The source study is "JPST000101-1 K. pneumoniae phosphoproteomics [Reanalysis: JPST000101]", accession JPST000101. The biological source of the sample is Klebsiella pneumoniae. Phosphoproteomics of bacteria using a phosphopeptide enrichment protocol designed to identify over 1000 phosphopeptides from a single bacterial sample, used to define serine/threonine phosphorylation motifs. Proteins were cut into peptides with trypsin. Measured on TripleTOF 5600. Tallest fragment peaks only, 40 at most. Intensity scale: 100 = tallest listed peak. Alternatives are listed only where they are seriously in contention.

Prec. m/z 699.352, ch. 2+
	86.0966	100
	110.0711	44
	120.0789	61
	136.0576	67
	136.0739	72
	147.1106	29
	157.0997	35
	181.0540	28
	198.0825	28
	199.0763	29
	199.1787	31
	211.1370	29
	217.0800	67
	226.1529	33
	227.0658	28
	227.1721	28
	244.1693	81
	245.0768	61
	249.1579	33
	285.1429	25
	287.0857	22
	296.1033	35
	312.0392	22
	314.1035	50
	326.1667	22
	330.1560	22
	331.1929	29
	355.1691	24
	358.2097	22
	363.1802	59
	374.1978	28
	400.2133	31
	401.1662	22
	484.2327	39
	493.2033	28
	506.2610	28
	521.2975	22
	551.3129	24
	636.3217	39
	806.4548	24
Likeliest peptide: DESFISQFLSPK
Confidence: 0.90
Formula: C64H96N14O21; Cleavages seen: 5 of 11; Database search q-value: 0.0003; Stretches of unproven order: D1-E2, S3-I5, S6-L9
Annotation: 147.11 -> y1, 244.17 -> y2, 331.19 -> y3, 806.45 -> y7, 245.08 -> b2, 226.15 -> y2-H2O, 227.07 -> b2-H2O, 314.10 -> b3-H2O, 217.08 -> a2, 86.10 -> L/I immonium, 120.08 -> F immonium